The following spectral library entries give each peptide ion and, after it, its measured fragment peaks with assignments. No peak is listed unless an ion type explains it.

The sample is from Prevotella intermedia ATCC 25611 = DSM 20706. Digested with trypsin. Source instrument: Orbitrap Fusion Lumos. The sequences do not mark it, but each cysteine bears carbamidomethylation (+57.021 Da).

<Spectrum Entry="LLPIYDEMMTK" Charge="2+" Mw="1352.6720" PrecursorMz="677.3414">
<peak_list>
<p mz="104.053" intensity="1" annotation="M immonium"/>
<p mz="129.102" intensity="4" annotation="y1-H2O"/>
<p mz="130.086" intensity="2" annotation="y1-NH3"/>
<p mz="136.076" intensity="4" annotation="Y immonium"/>
<p mz="147.113" intensity="5" annotation="y1"/>
<p mz="183.149" intensity="65" annotation="internal LP-CO"/>
<p mz="199.180" intensity="32" annotation="a2"/>
<p mz="211.144" intensity="27" annotation="internal LP"/>
<p mz="227.175" intensity="10" annotation="b2"/>
<p mz="230.150" intensity="1" annotation="y2-H2O"/>
<p mz="245.077" intensity="1" annotation="internal DE"/>
<p mz="248.161" intensity="7" annotation="y2"/>
<p mz="249.160" intensity="4" annotation="internal IY-CO"/>
<p mz="277.155" intensity="3" annotation="internal IY"/>
<p mz="279.098" intensity="1" annotation="internal YD"/>
<p mz="324.228" intensity="1" annotation="b3"/>
<p mz="374.208" intensity="3" annotation="internal PIY"/>
<p mz="376.118" intensity="2" annotation="internal DEM"/>
<p mz="379.201" intensity="6" annotation="y3"/>
<p mz="408.141" intensity="3" annotation="internal YDE"/>
<p mz="489.235" intensity="5" annotation="internal PIYD"/>
<p mz="507.159" intensity="1" annotation="internal DEMM"/>
<p mz="510.242" intensity="7" annotation="y4"/>
<p mz="539.180" intensity="4" annotation="internal YDEM"/>
<p mz="555.253" intensity="1" annotation="y9-H2O²⁺"/>
<p mz="564.260" intensity="50" annotation="y9²⁺"/>
<p mz="618.277" intensity="6" annotation="internal PIYDE"/>
<p mz="620.799" intensity="1" annotation="y10²⁺"/>
<p mz="621.277" intensity="1" annotation="y5-H2O"/>
<p mz="639.284" intensity="10" annotation="y5"/>
<p mz="749.317" intensity="7" annotation="internal PIYDEM"/>
<p mz="754.311" intensity="15" annotation="y6"/>
<p mz="899.364" intensity="3" annotation="y7-H2O"/>
<p mz="917.374" intensity="100" annotation="y7"/>
<p mz="1030.458" intensity="25" annotation="y8"/>
<p mz="1109.495" intensity="2" annotation="y9-H2O"/>
<p mz="1127.510" intensity="39" annotation="y9"/>
</peak_list>
</Spectrum>
Confidence: near certain, 99%

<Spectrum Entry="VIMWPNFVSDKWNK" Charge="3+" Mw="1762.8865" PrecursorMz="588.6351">
<peak_list>
<p mz="104.052" intensity="9" annotation="M immonium"/>
<p mz="129.102" intensity="11" annotation="y1-H2O"/>
<p mz="130.086" intensity="4" annotation="y1-NH3"/>
<p mz="147.112" intensity="7" annotation="y1"/>
<p mz="159.091" intensity="22" annotation="W immonium"/>
<p mz="184.107" intensity="4" annotation="internal PN-CO"/>
<p mz="185.164" intensity="100" annotation="a2"/>
<p mz="212.103" intensity="23" annotation="internal PN"/>
<p mz="213.159" intensity="38" annotation="b2"/>
<p mz="261.155" intensity="9" annotation="y2"/>
<p mz="290.132" intensity="47" annotation="internal MW-CO"/>
<p mz="318.126" intensity="20" annotation="internal MW"/>
<p mz="344.200" intensity="5" annotation="b3"/>
<p mz="359.171" intensity="16" annotation="internal PNF"/>
<p mz="447.235" intensity="11" annotation="y3"/>
<p mz="458.241" intensity="5" annotation="internal PNFV"/>
<p mz="530.281" intensity="3" annotation="b4"/>
<p mz="569.286" intensity="7" annotation="y9²⁺"/>
<p mz="575.329" intensity="12" annotation="y4"/>
<p mz="609.304" intensity="6" annotation="y10-NH3²⁺"/>
<p mz="609.805" intensity="7" annotation="y10-NH3²⁺ isotope"/>
<p mz="617.813" intensity="68" annotation="y10²⁺"/>
<p mz="618.314" intensity="78" annotation="y10²⁺ isotope"/>
<p mz="660.295" intensity="5" annotation="internal PNFVSD"/>
<p mz="690.353" intensity="4" annotation="y5"/>
<p mz="702.339" intensity="7" annotation="y11-NH3²⁺"/>
<p mz="710.852" intensity="11" annotation="y11²⁺"/>
<p mz="741.375" intensity="3" annotation="b6"/>
<p mz="777.385" intensity="29" annotation="y6"/>
<p mz="859.424" intensity="4" annotation="y7-NH3"/>
<p mz="876.454" intensity="15" annotation="y7"/>
<p mz="1023.521" intensity="19" annotation="y8"/>
<p mz="1120.531" intensity="3" annotation="y9-NH3"/>
<p mz="1137.564" intensity="10" annotation="y9"/>
<p mz="1138.569" intensity="11" annotation="y9 isotope"/>
<p mz="1217.596" intensity="5" annotation="y10-NH3"/>
<p mz="1218.594" intensity="6" annotation="y10-NH3 isotope"/>
<p mz="1234.616" intensity="41" annotation="y10"/>
<p mz="1235.618" intensity="42" annotation="y10 isotope"/>
</peak_list>
</Spectrum>
Confidence: near certain, 99%

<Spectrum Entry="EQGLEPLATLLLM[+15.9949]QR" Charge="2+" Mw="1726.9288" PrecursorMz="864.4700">
<peak_list>
<p mz="175.118" intensity="10" annotation="y1"/>
<p mz="240.098" intensity="17" annotation="b2-H2O"/>
<p mz="258.108" intensity="13" annotation="b2"/>
<p mz="297.119" intensity="39" annotation="b3-H2O"/>
<p mz="563.299" intensity="18" annotation="y4"/>
<p mz="676.379" intensity="19" annotation="y5"/>
<p mz="789.463" intensity="19" annotation="y6"/>
<p mz="890.508" intensity="14" annotation="y7"/>
<p mz="961.549" intensity="28" annotation="y8"/>
<p mz="1107.686" intensity="77" annotation="y10-CH4SO"/>
<p mz="1171.685" intensity="100" annotation="y10"/>
<p mz="1236.736" intensity="24" annotation="y11-CH4SO"/>
</peak_list>
</Spectrum>
Confidence: near certain, 99%

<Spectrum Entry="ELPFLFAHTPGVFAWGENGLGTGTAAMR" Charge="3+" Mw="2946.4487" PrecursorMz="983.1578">
<peak_list>
<p mz="110.071" intensity="8" annotation="H immonium"/>
<p mz="120.080" intensity="26" annotation="F immonium"/>
<p mz="159.091" intensity="64" annotation="W immonium"/>
<p mz="175.119" intensity="26" annotation="y1"/>
<p mz="215.139" intensity="42" annotation="a2"/>
<p mz="243.135" intensity="10" annotation="b2"/>
<p mz="245.128" intensity="16" annotation="internal PF"/>
<p mz="306.158" intensity="12" annotation="y2"/>
<p mz="358.212" intensity="13" annotation="internal LPF"/>
<p mz="549.278" intensity="15" annotation="y5"/>
<p mz="606.303" intensity="30" annotation="y6"/>
<p mz="707.349" intensity="19" annotation="y7"/>
<p mz="746.357" intensity="12" annotation="y15²⁺"/>
<p mz="764.372" intensity="100" annotation="y8"/>
<p mz="877.457" intensity="17" annotation="y9"/>
<p mz="934.479" intensity="52" annotation="y10"/>
<p mz="1048.520" intensity="43" annotation="y11"/>
<p mz="1056.545" intensity="29" annotation="b9"/>
<p mz="1177.562" intensity="22" annotation="y12"/>
<p mz="1217.561" intensity="17" annotation="y13-NH3"/>
<p mz="1234.586" intensity="94" annotation="y13"/>
<p mz="1291.672" intensity="16" annotation="b12-H2O"/>
<p mz="1309.691" intensity="18" annotation="b12"/>
<p mz="1420.661" intensity="30" annotation="y14"/>
<p mz="1474.676" intensity="13" annotation="y15-NH3"/>
<p mz="1527.787" intensity="15" annotation="b14"/>
</peak_list>
</Spectrum>
Confidence: near certain, 99%

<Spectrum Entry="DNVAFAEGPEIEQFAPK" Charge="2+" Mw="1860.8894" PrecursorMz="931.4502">
<peak_list>
<p mz="120.080" intensity="11" annotation="F immonium"/>
<p mz="147.112" intensity="14" annotation="y1"/>
<p mz="230.077" intensity="88" annotation="b2"/>
<p mz="244.164" intensity="25" annotation="y2"/>
<p mz="284.124" intensity="18" annotation="internal EGP"/>
<p mz="301.151" intensity="21" annotation="a3"/>
<p mz="315.203" intensity="18" annotation="y3"/>
<p mz="329.145" intensity="100" annotation="b3"/>
<p mz="355.160" intensity="17" annotation="internal AEGP"/>
<p mz="383.154" intensity="15" annotation="b4-NH3"/>
<p mz="397.208" intensity="20" annotation="internal GPEI"/>
<p mz="400.182" intensity="21" annotation="b4"/>
<p mz="547.250" intensity="21" annotation="b5"/>
<p mz="1058.543" intensity="26" annotation="y9"/>
<p mz="1115.572" intensity="61" annotation="y10"/>
<p mz="1244.623" intensity="20" annotation="y11"/>
<p mz="1315.656" intensity="22" annotation="y12"/>
<p mz="1462.709" intensity="17" annotation="y13"/>
<p mz="1463.724" intensity="17" annotation="y13 isotope"/>
</peak_list>
</Spectrum>
Confidence: near certain, 99%